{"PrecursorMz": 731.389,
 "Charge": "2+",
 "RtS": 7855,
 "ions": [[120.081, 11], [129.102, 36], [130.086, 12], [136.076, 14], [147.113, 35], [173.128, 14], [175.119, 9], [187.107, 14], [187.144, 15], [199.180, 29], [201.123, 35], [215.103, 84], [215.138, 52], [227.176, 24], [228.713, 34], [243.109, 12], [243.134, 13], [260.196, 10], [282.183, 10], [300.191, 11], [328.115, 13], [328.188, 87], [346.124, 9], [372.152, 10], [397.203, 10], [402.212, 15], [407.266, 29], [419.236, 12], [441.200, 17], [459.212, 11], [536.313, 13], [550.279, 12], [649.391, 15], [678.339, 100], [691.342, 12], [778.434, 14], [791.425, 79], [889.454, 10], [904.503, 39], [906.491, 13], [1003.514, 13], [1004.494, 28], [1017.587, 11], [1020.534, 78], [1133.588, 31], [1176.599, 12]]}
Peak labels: imm F (120.081), y1 (175.119), a2 (187.107), b2 (215.103), int(DET-H2O) (328.115), int(DET) (346.124), y3-NH3 (402.212), y3 (419.236), y4 (550.279), y6 (678.339), y7 (791.425), y8 (904.503), y9 (1017.587)
Proposed peptide: VDETLILGAMPFR
Certainty: 99%
Molecular formula: C66H108N16O19S; Calculated monoisotopic mass: 1460.7697 Da; Cleavages seen: 8 of 12; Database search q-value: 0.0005; Protein: Phosphatidylglycerophosphatase and protein-tyrosine phosphatase 1 (CELE_F28C6.8, I2HA91); Residues: 31-43; Protein's organism: Caenorhabditis elegans; Precursor neutral mass: 1460.763 Da; Residues the ladder does not order: V1-D2, E3-T4, G8-A9, P11-F12
Probable co-eluting peptide: VDLLNQEIEFLK [z=2] - y1 (147.113), y2 (260.196), b3 (328.188), y3 (407.266), y5 (649.391), y6 (778.434), y7 (906.491), y8 (1020.534)

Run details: The sample was sourced from Caenorhabditis elegans. The peptides result from digestion with trypsin. Peptides were fragmented with HCD and the spectra were recorded on Q Exactive HF.